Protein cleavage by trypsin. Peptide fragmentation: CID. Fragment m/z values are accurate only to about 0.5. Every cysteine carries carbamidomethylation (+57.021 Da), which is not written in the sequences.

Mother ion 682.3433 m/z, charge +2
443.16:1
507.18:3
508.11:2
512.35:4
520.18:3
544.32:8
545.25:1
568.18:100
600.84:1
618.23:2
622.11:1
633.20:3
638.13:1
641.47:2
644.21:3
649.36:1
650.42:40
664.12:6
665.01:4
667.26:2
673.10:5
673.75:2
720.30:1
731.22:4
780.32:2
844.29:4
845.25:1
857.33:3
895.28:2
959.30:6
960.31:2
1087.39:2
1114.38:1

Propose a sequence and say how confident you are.
YIKDLSHGM[+15.9949]QR (very high, 99%)

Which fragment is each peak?
507.18: y4+ | 520.18: b4+ | 544.32: y9++ | 633.20: b5+ | 644.21: y5+ | 720.30: b6+ | 731.22: y6+ | 844.29: y7+ | 845.25: y7+ isotope | 857.33: b7+ | 959.30: y8+ | 960.31: y8+ isotope

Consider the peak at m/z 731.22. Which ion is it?
m/z 731.22 represents y6+, namely the last 6 residues (SHGMQR), charge 1+.

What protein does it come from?
Peptide methionine sulfoxide reductase MsrB (msrB, P0A748), residues 80 to 90.

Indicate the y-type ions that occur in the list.
y4, y5, y6, y7, y8 and y9.